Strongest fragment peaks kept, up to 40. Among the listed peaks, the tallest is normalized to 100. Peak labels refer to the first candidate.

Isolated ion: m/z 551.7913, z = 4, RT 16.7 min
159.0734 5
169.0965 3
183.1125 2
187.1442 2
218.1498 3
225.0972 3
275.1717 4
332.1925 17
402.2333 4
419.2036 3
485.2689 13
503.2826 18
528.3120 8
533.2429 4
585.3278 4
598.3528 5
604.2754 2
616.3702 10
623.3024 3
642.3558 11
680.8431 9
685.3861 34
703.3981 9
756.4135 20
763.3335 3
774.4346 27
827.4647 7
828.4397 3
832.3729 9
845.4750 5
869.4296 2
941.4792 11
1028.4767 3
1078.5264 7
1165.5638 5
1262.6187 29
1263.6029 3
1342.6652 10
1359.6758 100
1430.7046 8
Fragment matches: 218.1498: y2, 275.1717: y3, 332.1925: y4, 528.3120: y6, 585.3278: y7, 642.3558: y8, 941.4792: y11, 1078.5264: y12, 1165.5638: y13, 1262.6187: y14, 1359.6758: y15, 1430.7046: y16, 402.2333: b4, 503.2826: b5, 616.3702: b6, 703.3981: b7, 774.4346: b8, 845.4750: b9, 623.3024: y14-NH3^2, 1342.6652: y15-NH3, 485.2689: b5-H2O, 598.3528: b6-H2O, 685.3861: b7-H2O, 827.4647: b9-H2O, 828.4397: b9-NH3, 680.8431: b14-NH3^2, 169.0965: int AP, 225.0972: int SH, 419.2036: int PPSH, 533.2429: int PPSHN
Plausible peptides:
1. KSSVTISAAPPSHNANGGPVGGAK	confident, 99%
Modifications: none
Monoisotopic mass: 2203.1345 Da
Share of listed intensity explained: 88%
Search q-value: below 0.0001
Taxon: Sordaria macrospora

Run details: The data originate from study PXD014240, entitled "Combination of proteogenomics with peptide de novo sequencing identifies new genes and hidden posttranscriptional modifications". The sample derives from Sordaria macrospora. Mycelium ground in liquid nitrogen, buffer extraction, ethanol precipitation, trypsin or GluC digestion; fractionated peptides on Ultimate 3000 nanoLC with Q Exactive HF, or unfractionated on Orbitrap Fusion Lumos for label-free quantification and PRM; PEAKS searches. The sample: strain: R19027 (wild type); genotype: wild type; genome: PRJNA391581; material: mycelium; time: 7 days; medium: BMM liquid medium; method: trypsin digestion, pH 8. Protease used: trypsin.